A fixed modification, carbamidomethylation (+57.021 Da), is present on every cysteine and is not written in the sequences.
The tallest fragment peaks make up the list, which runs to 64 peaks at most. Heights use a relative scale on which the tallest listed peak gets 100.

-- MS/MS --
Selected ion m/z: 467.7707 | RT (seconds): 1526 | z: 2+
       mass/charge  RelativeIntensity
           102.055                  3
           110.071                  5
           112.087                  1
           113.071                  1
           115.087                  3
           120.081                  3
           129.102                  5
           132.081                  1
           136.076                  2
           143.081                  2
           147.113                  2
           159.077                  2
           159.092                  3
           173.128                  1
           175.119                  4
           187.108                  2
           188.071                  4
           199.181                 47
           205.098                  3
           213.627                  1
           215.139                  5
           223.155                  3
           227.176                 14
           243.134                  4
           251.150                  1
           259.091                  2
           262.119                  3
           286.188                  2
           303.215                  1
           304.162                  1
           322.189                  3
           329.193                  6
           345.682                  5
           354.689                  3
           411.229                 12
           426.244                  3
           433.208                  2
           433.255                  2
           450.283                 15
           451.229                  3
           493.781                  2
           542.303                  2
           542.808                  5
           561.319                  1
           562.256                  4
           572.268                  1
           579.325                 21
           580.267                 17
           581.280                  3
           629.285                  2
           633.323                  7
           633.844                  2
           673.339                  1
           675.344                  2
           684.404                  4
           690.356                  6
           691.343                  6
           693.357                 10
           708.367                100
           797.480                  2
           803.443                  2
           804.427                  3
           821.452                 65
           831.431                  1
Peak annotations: {"y1": 147.113, "y2": 303.215, "y3": 450.283, "y4": 579.325, "y5": 708.367, "y5++": 354.689, "y6": 821.452, "y6++": 411.229, "b2": 227.176, "y1-H2O": 129.102, "y2-NH3": 286.188, "y3-NH3": 433.255, "y4-H2O": 561.319, "y5-H2O": 690.356, "y5-NH3": 691.343, "y5-H2O++": 345.682, "y6-H2O": 803.443, "y6-NH3": 804.427, "a2": 199.181, "internal-LE-CO": 215.139, "internal-LE": 243.134, "internal-EE": 259.091, "immonium E": 102.055, "immonium R-NH3": 112.087, "immonium F": 120.081}
Rank 1: ILEEFRK, very likely
Modified residues: none
Theoretical neutral mass: 933.5284 Da
Explained intensity: 72%
Bonds covered: 6 of 6

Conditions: The sample analysed here came from Homo sapiens. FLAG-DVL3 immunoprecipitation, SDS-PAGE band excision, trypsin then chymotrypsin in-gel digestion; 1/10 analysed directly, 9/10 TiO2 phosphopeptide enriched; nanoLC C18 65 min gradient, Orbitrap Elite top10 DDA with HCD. Experimental condition: strain: HEK293T; material: cells, anti-FLAG immunoprecipitate (DVL3 gel band); genotype: FLAG-DVL3 overexpression; treatment: control (empty vector pcDNA3); extract: unenriched digest. Protease for the digest: trypsin. The mass spectrometer used was LTQ Orbitrap Elite, with HCD as the fragmentation method.